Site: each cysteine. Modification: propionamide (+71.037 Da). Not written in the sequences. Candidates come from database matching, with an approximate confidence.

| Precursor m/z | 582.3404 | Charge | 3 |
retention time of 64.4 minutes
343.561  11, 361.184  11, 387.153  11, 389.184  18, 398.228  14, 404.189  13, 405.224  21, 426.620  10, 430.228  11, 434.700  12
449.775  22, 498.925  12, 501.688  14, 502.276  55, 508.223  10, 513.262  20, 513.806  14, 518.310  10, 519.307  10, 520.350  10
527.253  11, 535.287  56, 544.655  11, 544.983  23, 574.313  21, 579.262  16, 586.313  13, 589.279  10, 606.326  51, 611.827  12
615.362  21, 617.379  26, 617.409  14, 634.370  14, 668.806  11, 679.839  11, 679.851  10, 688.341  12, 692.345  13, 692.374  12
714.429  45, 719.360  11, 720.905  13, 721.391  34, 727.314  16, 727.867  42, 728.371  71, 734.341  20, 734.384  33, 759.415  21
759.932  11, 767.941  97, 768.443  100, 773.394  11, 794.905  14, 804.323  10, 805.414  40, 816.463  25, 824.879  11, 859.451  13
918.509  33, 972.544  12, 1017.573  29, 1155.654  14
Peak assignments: y5 (535.287) | y6 +A (606.326) | y7 +Q (734.384) | y8 +A (805.414) | y9 +I (918.509) | y10 +V (1017.573) | y15^2 (767.941) | y16^2 +P (816.463) | b6 (615.362) | internal APGY (389.184) | internal PGIH (405.224) | internal PPGIH (502.276) | internal PGIHI (518.310) | internal PGIHIV (617.379) | y15^2 13C (768.443)
Best candidate: LPPGIHIVIAQAPGYAK (confidence 99%)
Modified residues: none
Molecular formula: C83H133N21O20
Calculated monoisotopic mass: 1744.0036 Da
Intensity explained: 44%
Cleavages seen: 9 of 16
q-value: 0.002
From protein: Carboxypeptidase Z (CPZ, Q66K79)
Location: 544-560
Cleavage: one end was not made by the enzyme

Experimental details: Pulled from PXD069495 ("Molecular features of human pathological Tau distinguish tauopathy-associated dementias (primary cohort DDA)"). Sample organism: Homo sapiens. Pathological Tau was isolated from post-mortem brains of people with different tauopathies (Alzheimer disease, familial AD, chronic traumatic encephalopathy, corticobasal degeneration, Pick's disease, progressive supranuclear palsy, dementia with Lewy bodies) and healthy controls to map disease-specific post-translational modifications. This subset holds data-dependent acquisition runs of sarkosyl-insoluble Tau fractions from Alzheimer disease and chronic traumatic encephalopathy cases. Recorded for this sample: material: cerebral cortex; clinical group: Alzheimer disease; extract: sarkosyl-insoluble fraction. Digestion of the proteins employed trypsin. These spectra were measured on timsTOF Pro.